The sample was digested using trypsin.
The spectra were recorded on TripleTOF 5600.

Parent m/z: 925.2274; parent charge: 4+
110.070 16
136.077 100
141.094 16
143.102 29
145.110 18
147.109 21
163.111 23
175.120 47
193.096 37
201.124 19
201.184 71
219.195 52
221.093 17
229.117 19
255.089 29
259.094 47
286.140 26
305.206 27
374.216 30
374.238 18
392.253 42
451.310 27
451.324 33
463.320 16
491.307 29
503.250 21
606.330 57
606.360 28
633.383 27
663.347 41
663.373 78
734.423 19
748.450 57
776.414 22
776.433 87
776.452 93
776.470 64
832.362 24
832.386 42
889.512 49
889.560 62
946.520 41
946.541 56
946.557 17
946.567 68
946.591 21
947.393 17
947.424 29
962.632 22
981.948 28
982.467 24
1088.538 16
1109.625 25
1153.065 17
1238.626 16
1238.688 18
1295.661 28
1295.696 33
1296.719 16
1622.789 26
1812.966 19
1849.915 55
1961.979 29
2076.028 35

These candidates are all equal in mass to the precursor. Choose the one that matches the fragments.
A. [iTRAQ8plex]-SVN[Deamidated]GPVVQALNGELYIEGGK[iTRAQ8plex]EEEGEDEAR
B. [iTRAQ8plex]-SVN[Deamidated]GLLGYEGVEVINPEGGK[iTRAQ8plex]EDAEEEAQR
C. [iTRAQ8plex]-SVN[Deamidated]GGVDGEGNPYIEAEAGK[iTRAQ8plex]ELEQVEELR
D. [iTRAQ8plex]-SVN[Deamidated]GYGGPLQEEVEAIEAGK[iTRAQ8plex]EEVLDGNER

Option B, [iTRAQ8plex]-SVN[Deamidated]GLLGYEGVEVINPEGGK[iTRAQ8plex]EDAEEEAQR. How many b and y ions does each candidate match? 4 for A, 15 for B, 4 for C and 4 for D.

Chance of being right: 95%
Explained peaks:
* 175.120 = y1
* 374.216 = y3
* 503.250 = y4
* 832.386 = y7
* 947.393 = y8
* 1622.789 = y12
* 2076.028 = y16
* 491.307 = b2
* 606.330 = b3
* 663.373 = b4
* 776.452 = b5
* 889.512 = b6
* 946.557 = b7
* 1109.625 = b8
* 1295.661 = b10
* 463.320 = a2
* 748.450 = a5
* 286.140 = internal N[Deamidated]GL
* 136.077 = imm. Y